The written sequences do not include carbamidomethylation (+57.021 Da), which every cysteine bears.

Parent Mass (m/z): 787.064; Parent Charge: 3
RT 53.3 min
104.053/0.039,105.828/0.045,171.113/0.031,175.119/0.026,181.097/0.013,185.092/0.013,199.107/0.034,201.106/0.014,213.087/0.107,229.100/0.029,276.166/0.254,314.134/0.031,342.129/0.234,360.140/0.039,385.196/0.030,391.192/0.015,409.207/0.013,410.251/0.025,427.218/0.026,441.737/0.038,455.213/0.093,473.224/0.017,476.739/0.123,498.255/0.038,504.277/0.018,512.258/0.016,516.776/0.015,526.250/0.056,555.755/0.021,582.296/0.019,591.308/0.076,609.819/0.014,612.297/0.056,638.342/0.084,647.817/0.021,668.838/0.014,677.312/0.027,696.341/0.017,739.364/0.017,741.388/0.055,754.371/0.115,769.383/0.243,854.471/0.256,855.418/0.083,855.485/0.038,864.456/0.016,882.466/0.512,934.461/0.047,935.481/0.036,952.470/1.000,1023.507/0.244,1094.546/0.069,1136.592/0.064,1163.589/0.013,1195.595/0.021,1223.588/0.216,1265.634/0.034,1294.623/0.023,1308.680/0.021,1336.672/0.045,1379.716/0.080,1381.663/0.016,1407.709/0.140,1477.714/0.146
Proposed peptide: GRPVPMMIPDELAPTYSLDTR
Reliability: firm
Calculated monoisotopic mass: 2358.1712 Da; Share of listed intensity explained: 93%; Backbone bonds with an ion: 15 of 20; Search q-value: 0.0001; Protein match: Echinoderm microtubule-associated protein-like 2 (EML2, O95834); Species: Homo sapiens; Precursor neutral mass: 2358.170 Da
Fragment ions: {"imm M": 104.053, "internal PT-CO": 171.113, "y(1)+": 175.119, "internal PT-H2O": 181.097, "internal PD-CO": 185.092, "internal PT": 199.107, "internal PM-CO": 201.106, "internal PD": 213.087, "internal PM": 229.100, "y(2)+": 276.166, "internal PDE": 342.129, "internal PMM": 360.140, "b(7)++": 385.196, "y(3)+": 391.192, "b(4)+": 410.251, "b(8)++": 441.737, "internal IPDE": 455.213, "internal PMMI": 473.224, "y(8)++": 476.739, "y(4)+": 504.277, "y(9)++": 512.258, "internal PDELA": 526.250, "y(5)+": 591.308, "b(11)++": 612.297, "b(6)+": 638.342, "b(12)++": 668.838, "internal PTYSLD": 677.312, "y(13)++": 739.364, "a(7)+": 741.388, "y(6)+": 754.371, "b(7)+": 769.383, "a(8)+": 854.471, "y(7)+": 855.418, "b(8)-H2O+": 864.456, "b(8)+": 882.466, "y(8)-H2O+": 934.461, "y(8)+": 952.470, "y(9)+": 1023.507, "b(10)+": 1094.546, "y(10)+": 1136.592, "a(11)+": 1195.595, "b(11)+": 1223.588, "y(11)+": 1265.634, "a(12)+": 1308.680, "b(12)+": 1336.672, "a(13)+": 1379.716, "b(13)+": 1407.709, "y(13)+": 1477.714}

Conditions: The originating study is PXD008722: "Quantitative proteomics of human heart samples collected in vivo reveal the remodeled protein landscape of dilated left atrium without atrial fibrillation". The sample analysed here came from Homo sapiens. Recorded for this sample: material: right atrium biopsy; clinical group: mitral valve regurgitation; fraction: 2. The enzyme used for digestion was trypsin. MS/MS on Q Exactive, fragmentation by HCD.